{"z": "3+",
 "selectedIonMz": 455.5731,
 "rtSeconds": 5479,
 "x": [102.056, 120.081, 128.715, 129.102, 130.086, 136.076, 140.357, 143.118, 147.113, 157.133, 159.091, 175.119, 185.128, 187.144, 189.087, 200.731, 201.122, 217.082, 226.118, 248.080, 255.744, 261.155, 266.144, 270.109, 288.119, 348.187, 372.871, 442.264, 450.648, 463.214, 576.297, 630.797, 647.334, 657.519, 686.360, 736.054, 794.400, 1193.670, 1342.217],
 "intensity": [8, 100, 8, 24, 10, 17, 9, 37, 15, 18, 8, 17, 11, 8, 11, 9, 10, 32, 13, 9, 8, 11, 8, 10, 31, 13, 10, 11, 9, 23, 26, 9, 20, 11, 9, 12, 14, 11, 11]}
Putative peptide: AVSEALFALDSNK
P(correct): 0.99
Other contenders: none close
Modifications: none | Calculated monoisotopic mass: 1363.6983 Da | Error: -0.6 ppm | Taxon: Sparus aurata | Neutral mass: 1363.697 Da | Residues the ladder does not order: A1-L6
Peak identities: 102.06 E immonium | 120.08 F immonium | 129.10 y1-H2O | 130.09 y1-NH3 | 143.12 a2 | 147.11 y1 | 157.13 int(AL-CO) | 185.13 int(AL) | 189.09 int(SE-CO) | 217.08 int(SE) | 261.16 y2 | 270.11 int(SEA-H2O) | 288.12 int(SEA) | 348.19 y3 | 463.21 y4 | 576.30 y5 | 647.33 y6 | 794.40 y7

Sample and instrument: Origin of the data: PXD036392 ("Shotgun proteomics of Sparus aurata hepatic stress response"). organism=Sparus aurata. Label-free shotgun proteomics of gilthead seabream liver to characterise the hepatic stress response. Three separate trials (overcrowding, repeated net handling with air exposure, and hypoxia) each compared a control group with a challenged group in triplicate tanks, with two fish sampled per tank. Sample conditions: material: liver; trial: overcrowding; time: 54 days. The peptides come from proteins digested with trypsin. Data were collected on Q Exactive.